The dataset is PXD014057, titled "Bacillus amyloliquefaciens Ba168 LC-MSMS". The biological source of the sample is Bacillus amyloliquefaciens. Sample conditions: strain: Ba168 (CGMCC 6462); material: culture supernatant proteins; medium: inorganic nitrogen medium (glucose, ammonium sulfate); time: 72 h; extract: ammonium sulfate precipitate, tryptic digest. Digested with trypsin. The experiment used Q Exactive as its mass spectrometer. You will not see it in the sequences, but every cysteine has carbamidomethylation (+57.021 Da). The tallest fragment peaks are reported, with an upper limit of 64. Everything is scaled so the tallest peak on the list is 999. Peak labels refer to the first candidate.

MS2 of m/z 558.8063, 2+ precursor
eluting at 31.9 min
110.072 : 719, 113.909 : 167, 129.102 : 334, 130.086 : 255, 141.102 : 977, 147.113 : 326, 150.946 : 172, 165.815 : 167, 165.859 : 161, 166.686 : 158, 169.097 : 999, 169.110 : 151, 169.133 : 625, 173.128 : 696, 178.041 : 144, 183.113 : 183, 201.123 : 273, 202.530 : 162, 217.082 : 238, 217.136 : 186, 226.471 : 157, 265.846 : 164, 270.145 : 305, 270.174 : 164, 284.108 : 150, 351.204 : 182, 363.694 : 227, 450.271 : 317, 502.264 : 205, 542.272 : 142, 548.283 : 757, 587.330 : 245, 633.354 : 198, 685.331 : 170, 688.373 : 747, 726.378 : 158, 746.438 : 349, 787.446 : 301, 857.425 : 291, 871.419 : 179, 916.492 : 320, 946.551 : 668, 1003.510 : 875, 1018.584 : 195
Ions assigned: imm(H) = 110.072, y1-18 = 129.102, y1-17 = 130.086, y1 = 147.113, a2 = 173.128, b2-18 = 183.113, b2 = 201.123, y4 = 450.271, y9^2+ = 502.264, y5 = 587.330, y6 = 688.373, y7 = 787.446, y8 = 916.492
Possible sequences:
1. ISEVTHGFVK [confident, 99%]
Modifications: none
Mass error: +0.5 ppm
Bonds covered: 7 of 9
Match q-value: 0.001
Residues whose order the peaks leave open: G7-V9